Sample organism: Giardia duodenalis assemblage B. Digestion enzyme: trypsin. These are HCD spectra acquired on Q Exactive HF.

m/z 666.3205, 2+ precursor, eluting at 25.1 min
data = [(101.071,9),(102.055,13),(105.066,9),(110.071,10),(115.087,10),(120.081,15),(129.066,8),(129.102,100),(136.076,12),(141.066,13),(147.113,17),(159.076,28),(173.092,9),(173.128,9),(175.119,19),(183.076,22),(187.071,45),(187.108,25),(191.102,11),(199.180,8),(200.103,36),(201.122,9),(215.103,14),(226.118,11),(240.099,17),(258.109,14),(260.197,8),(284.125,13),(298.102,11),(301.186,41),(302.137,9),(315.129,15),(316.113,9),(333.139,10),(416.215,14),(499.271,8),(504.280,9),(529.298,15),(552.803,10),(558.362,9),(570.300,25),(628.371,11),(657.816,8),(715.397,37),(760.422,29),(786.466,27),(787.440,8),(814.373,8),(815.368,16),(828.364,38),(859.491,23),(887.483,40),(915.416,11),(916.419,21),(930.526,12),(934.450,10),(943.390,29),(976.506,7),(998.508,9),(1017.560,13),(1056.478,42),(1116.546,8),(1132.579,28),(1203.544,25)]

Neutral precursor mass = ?
The m/z less the proton mass (1.00728), all multiplied by 2, is 1330.626 Da.

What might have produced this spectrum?
KFLDGC[Carbamidomethyl]YVSSR [very likely]

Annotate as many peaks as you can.
y1 at 175.119; y7 at 828.364; y8 at 943.390; y9 at 1056.478; y10 at 1203.544; b4 at 504.280; precursor-NH3++ at 657.816; immonium F at 120.081; immonium Y at 136.076
Likely interfering peptide: AQDSAVSDQGILK (2+, m/z 666.34): y1 at 147.113; b2 at 200.103; y2 at 260.197; b3 at 315.129; y5 at 558.362; y7 at 760.422; y8 at 859.491; y9 at 930.526; y10 at 1017.560; y11 at 1132.579